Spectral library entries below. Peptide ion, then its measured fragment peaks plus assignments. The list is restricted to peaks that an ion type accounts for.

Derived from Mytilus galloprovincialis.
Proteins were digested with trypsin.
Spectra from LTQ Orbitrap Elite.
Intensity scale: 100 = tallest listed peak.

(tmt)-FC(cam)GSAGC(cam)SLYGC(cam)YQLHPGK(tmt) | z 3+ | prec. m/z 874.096
- 110.071 | 37 immonium H
- 133.044 | 11 immonium C(cam)
- 136.076 | 20 immonium Y
- 230.171 | 16 whole tag
- 376.275 | 6 y1+
- 377.238 | 7 b1+
- 433.298 | 16 y2+
- 530.350 | 100 y3+
- 681.326 | 8 b4+
- 752.362 | 13 b5+
- 780.490 | 8 y5+
- 809.383 | 8 b6+
- 1056.445 | 17 b8+
Estimated probability: 90%

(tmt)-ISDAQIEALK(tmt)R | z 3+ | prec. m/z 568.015
- 101.070 | 12 immonium Q
- 175.119 | 38 y1+
- 230.170 | 100 whole tag
- 274.104 | 5 int. SDA
- 315.260 | 20 a1+
- 343.254 | 10 b1+
- 402.163 | 5 int. SDAQ
- 515.349 | 16 y2-NH3+
- 545.314 | 66 b3+
- 588.354 | 4 a4+
- 616.350 | 40 b4+
- 628.433 | 12 y3-NH3+
- 699.473 | 12 y4-NH3+
- 716.411 | 12 a5+
- 716.498 | 15 y4+
- 744.409 | 60 b5+
- 828.515 | 24 y5-NH3+
- 845.543 | 23 y5+
- 857.494 | 9 b6+
- 941.603 | 8 y6-NH3+
- 958.624 | 12 y6+
- 986.536 | 16 b7+
- 1057.574 | 10 b8+
- 1069.655 | 5 y7-NH3+
- 1086.686 | 5 y7+
- 1157.720 | 6 y8+
- 1272.740 | 6 y9+
- 1359.769 | 14 y10+
Estimated probability: 99%